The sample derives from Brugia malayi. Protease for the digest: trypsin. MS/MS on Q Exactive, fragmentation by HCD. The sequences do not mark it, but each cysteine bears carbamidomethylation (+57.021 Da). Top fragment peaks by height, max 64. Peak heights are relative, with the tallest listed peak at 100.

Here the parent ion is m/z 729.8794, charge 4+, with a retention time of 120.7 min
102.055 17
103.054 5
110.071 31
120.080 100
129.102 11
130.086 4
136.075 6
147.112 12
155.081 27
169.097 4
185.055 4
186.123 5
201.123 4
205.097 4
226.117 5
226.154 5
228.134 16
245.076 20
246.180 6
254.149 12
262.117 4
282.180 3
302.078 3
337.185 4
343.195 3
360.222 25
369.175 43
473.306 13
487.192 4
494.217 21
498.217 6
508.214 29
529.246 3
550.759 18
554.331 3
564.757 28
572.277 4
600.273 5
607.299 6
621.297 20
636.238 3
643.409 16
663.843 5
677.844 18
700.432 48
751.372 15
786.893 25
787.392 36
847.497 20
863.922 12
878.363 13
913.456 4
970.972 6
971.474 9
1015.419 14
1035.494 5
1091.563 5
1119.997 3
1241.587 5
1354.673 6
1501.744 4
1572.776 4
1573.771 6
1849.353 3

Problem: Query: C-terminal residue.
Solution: Lysine, K.

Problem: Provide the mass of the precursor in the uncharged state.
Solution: 2915.488 Da, obtained as 4 × (m/z − 1.00728).

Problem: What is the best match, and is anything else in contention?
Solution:
1. YGEHLYDHLIIFAPGVDEFGGLINVK, secure

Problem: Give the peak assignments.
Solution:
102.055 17 Imm-E
103.054 5 ?
110.071 31 Imm-H
120.080 100 Imm-F
129.102 11 y1-H2O
130.086 4 y1-NH3
136.075 6 Imm-Y
147.112 12 y1
155.081 27 int. PG
169.097 4 int. AP
185.055 4 ?
186.123 5 ?
201.123 4 ?
205.097 4 int. FG
226.117 5 int. APG
226.154 5 ?
228.134 16 int. IN
245.076 20 int. DE
246.180 6 y2
254.149 12 int. PGV
262.117 4 int. FGG
282.180 3 ?
302.078 3 ?
337.185 4 ?
343.195 3 y3-NH3
360.222 25 y3
369.175 43 int. PGVD
473.306 13 y4
487.192 4 b4
494.217 21 ?
498.217 6 int. PGVDE
508.214 29 b8++
529.246 3 ?
550.759 18 ?
554.331 3 ?
564.757 28 b9++
572.277 4 a5
600.273 5 b5
607.299 6 ?
621.297 20 b10++
636.238 3 ?
643.409 16 y6
663.843 5 ?
677.844 18 b11++
700.432 48 y7
751.372 15 b12++
786.893 25 b13++
787.392 36 b13++ isotope
847.497 20 y8
863.922 12 b15++
878.363 13 b7
913.456 4 b16++
970.972 6 b17++
971.474 9 b17++ isotope
1015.419 14 b8
1035.494 5 b18++
1091.563 5 y10
1119.997 3 ?
1241.587 5 b10
1354.673 6 b11
1501.744 4 b12
1572.776 4 b13
1573.771 6 b13 isotope
1849.353 3 ?

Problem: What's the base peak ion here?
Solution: The m/z 120.080 peak is Imm-F, meaning the immonium ion of phenylalanine.